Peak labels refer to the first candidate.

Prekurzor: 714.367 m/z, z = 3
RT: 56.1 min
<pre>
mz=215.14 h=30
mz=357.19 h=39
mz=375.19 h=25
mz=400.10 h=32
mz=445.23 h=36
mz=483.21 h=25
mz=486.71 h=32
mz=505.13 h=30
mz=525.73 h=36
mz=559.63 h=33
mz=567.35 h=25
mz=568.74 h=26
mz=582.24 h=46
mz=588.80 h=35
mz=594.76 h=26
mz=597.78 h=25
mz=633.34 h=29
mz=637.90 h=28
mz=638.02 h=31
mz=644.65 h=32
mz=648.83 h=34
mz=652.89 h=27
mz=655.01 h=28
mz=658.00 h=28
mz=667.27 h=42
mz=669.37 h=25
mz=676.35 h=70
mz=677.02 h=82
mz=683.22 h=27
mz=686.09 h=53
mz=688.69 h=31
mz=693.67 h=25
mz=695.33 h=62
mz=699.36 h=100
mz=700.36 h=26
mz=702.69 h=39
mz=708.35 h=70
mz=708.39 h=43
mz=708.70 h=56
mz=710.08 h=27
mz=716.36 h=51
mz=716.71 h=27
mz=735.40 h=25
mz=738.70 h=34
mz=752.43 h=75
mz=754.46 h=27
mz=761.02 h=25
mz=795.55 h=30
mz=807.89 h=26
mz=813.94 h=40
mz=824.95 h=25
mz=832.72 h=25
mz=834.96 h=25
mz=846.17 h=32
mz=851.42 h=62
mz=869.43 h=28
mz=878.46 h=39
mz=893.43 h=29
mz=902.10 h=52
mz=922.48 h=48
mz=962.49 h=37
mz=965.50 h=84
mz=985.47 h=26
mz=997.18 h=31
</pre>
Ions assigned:
b11^2+	582.24
b13^2+	695.33
precursor-18^3+	708.35
precursor-17^3+	708.70
y6-17	735.40
y6	752.43
y14^2+	813.94
y15^2+	878.46
y17^2+	965.50
Match: [Carbamidomethyl]-GPSSEAM[Oxidation]HVGHLIPFIFTK
How sure: 30%
Neutral mass: 2140.079 Da

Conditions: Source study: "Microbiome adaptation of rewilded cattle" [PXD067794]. In terms of species, the sample is from Bos taurus. Conditions of this sample: material: feces; setting: rewilded free-ranging herd, forest and coastal foraging; extract: microbial cell protein, in-gel tryptic digest. Proteolysis was carried out with trypsin. Instrument: timsTOF Pro.